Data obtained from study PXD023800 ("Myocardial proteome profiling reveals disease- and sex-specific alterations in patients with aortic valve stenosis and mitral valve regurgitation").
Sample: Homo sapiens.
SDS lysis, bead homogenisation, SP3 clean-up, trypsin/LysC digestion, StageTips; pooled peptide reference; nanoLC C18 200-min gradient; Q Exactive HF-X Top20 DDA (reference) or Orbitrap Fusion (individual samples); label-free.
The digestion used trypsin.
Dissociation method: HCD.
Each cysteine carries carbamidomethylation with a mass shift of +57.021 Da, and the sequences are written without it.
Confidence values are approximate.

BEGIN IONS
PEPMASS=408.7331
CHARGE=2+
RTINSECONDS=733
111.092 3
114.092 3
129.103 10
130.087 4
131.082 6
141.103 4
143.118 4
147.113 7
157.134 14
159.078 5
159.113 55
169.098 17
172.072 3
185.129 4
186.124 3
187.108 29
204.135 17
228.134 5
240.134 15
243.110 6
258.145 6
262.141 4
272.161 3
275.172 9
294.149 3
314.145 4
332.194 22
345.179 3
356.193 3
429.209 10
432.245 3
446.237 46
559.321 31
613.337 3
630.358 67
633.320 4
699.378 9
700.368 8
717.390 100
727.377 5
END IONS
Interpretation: VSAINGAGK [confident]
Molecular formula: C34H61N11O12
Precursor mass error: +1.9 ppm
Explained intensity: 93%
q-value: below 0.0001
From protein: Titin (TTN, Q8WZ42)
Species: Homo sapiens
Stretches of unproven order: none
Annotated peaks: 129.103 y1-H2O | 130.087 y1-NH3 | 131.082 int(SA-CO) | 147.113 y1 | 157.134 int(AI-CO) | 159.078 int(SA) | 159.113 a2 | 169.098 b2-H2O | 172.072 int(NG) | 185.129 int(AI) | 186.124 y2-H2O | 187.108 b2 | 204.135 y2 | 228.134 int(IN) | 240.134 b3-H2O | 243.110 int(NGA) | 258.145 b3 | 272.161 int(SAI) | 275.172 y3 | 332.194 y4 | 356.193 int(AING) | 429.209 y5-NH3 | 446.237 y5 | 559.321 y6 | 613.337 b7 | 630.358 y7 | 699.378 y8-H2O | 700.368 y8-NH3 | 717.390 y8